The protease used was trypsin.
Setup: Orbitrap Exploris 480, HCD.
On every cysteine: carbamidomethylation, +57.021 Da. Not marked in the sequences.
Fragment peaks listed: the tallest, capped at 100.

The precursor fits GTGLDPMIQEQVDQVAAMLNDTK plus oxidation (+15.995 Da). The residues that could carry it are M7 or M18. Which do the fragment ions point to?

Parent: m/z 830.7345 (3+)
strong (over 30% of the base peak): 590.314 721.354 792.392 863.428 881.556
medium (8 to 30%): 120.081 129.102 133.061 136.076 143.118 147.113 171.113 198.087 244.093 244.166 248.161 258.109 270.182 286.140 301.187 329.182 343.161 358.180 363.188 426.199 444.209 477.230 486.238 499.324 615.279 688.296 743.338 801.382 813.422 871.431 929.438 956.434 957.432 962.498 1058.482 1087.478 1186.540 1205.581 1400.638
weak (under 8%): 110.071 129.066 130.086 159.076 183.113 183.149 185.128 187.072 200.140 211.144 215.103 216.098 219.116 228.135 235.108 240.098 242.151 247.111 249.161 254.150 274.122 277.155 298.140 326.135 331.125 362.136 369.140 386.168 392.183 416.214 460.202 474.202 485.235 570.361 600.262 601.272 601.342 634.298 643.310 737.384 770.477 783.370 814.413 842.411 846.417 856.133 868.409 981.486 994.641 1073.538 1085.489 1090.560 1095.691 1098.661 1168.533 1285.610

Modified at M7: GTGLDPM[+15.9949]IQEQVDQVAAMLNDTK. Ion(s) y6 at 721.354, y7 at 792.392 and y8 at 863.428: match for M7, no match for M18.

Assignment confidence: high, 99%
Annotation: y1 at 147.113 | y2 at 248.161 | y3 at 363.188 | y4 at 477.230 | y5 at 590.314 | y6 at 721.354 | y7 at 792.392 | y8 at 863.428 | y9 at 962.498 | y10 at 1090.560 | y11 at 1205.581 | b2 at 159.076 | b3 at 216.098 | b4 at 329.182 | b5 at 444.209 | b7 at 688.296 | b8 at 801.382 | b9 at 929.438 | b10 at 1058.482 | b11 at 1186.540 | b12 at 1285.610 | b13 at 1400.638 | y1-H2O at 129.102 | y1-NH3 at 130.086 | y4-NH3 at 460.202 | y10-NH3 at 1073.538 | b3-H2O at 198.087 | b5-H2O at 426.199 | b8-CH4SO at 737.384 | b8-H2O at 783.370 | b11-H2O at 1168.533 | a4 at 301.187 | a5 at 416.214 | int(GL-CO) at 143.118 | int(GL) at 171.113 | int(QV-CO) at 200.140 | int(VD) at 215.103 | int(QV) at 228.135 | int(QE-H2O) at 240.098 | int(IQ) at 242.151 | int(DQ) at 244.093 | int(QE) at 258.109 | int(AAM) at 274.122 | int(GLD) at 286.140 | int(NDT) at 331.125 | int(QVD) at 343.161 | int(PM[+15.9949]I) at 358.180 | int(QEQ) at 386.168 | int(MLND) at 474.202 | int(QEQV) at 485.235 | int(PM[+15.9949]IQ) at 486.238 | int(PM[+15.9949]IQE) at 615.279 | int(PM[+15.9949]IQEQ) at 743.338